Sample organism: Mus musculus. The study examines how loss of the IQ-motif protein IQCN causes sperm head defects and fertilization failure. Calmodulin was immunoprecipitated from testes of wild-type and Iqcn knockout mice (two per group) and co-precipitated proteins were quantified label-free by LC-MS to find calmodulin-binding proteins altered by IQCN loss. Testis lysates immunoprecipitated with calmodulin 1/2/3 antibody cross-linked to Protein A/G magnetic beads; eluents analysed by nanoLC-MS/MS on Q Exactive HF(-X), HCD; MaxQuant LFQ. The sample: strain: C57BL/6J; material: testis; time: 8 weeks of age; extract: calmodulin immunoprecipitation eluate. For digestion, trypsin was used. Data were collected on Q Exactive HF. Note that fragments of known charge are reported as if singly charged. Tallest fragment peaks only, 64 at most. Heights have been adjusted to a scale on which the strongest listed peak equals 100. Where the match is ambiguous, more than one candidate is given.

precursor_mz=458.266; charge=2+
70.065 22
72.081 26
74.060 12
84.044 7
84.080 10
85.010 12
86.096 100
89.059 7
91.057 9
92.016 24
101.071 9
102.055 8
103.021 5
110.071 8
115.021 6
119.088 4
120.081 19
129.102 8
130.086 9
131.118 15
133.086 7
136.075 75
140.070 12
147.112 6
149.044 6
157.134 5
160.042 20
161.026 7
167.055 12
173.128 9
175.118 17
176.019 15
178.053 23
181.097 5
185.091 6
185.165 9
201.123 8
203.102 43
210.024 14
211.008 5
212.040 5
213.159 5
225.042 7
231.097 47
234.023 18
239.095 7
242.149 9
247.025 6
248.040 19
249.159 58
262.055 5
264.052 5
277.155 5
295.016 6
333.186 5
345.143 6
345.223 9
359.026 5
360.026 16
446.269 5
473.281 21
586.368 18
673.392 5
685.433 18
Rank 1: TEVIQGIR
Match confidence: 98%
Chemical formula: C39H70N12O13; Monoisotopic mass: 914.5185 Da; Bond coverage: 5 of 7; Measured neutral mass: 914.517 Da
Ions assigned:
70.065 22 none
72.081 26 imm(V)
74.060 12 a1
84.044 7 imm(E-H2O)
84.080 10 none
85.010 12 none
86.096 100 imm(L/I)
89.059 7 none
91.057 9 none
92.016 24 none
101.071 9 imm(Q)
102.055 8 imm(E)
103.021 5 none
110.071 8 none
115.021 6 none
119.088 4 none
120.081 19 none
129.102 8 none
130.086 9 none
131.118 15 none
133.086 7 none
136.075 75 none
140.070 12 none
147.112 6 none
149.044 6 none
157.134 5 none
160.042 20 none
161.026 7 none
167.055 12 none
173.128 9 none
175.118 17 y1
176.019 15 none
178.053 23 none
181.097 5 none
185.091 6 none
185.165 9 none
201.123 8 none
203.102 43 a2
210.024 14 none
211.008 5 none
212.040 5 none
213.159 5 none
225.042 7 none
231.097 47 b2
234.023 18 none
239.095 7 none
242.149 9 none
247.025 6 none
248.040 19 none
249.159 58 none
262.055 5 none
264.052 5 none
277.155 5 none
295.016 6 none
333.186 5 none
345.143 6 none
345.223 9 y3
359.026 5 none
360.026 16 none
446.269 5 none
473.281 21 y4
586.368 18 y5
673.392 5 none
685.433 18 y6